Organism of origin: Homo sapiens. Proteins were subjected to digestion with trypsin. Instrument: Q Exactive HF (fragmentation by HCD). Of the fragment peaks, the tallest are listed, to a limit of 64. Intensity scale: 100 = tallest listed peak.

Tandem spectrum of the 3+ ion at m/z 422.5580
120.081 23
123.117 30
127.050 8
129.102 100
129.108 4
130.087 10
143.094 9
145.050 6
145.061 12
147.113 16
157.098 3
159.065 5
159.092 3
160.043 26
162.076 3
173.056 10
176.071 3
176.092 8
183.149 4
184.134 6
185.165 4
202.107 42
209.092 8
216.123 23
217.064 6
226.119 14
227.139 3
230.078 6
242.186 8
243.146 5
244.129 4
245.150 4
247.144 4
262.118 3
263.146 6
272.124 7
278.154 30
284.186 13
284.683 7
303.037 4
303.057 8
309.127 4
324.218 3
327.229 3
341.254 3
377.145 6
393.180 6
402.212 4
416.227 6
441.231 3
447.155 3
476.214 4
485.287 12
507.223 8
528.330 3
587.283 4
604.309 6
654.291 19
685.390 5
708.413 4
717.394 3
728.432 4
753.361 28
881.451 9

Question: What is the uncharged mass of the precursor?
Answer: Computed: 1264.652 Da. Method: (m/z − 1.00728) × 3.

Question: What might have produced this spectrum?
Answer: DGVIKVFNDMK
Confidence: near certain

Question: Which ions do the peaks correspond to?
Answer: y1-H2O (129.10) | y2 (278.15) | y6 (753.36) | imm(F) (120.08) | y5 (654.29) | y1 (147.11) | a2 (145.06) | y1-NH3 (130.09) | b2 (173.06) | y7 (881.45) | y4 (507.22) | b3 (272.12) | y3 (393.18) | FND internal (377.15) | VFND internal (476.21) | a3 (244.13) | y7++ (441.23) | VIK internal (341.25)

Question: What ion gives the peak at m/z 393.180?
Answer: Assignment for m/z 393.180: y3, i.e. the last 3 residues (DMK), charge 1+.

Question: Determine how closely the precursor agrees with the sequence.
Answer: Since the calculated m/z is 422.5568, the error works out to +2.8 ppm.

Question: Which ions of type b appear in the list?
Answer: b2 and b3.

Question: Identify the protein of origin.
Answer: Cofilin-1 (CFL1, P23528), residues 9 to 19.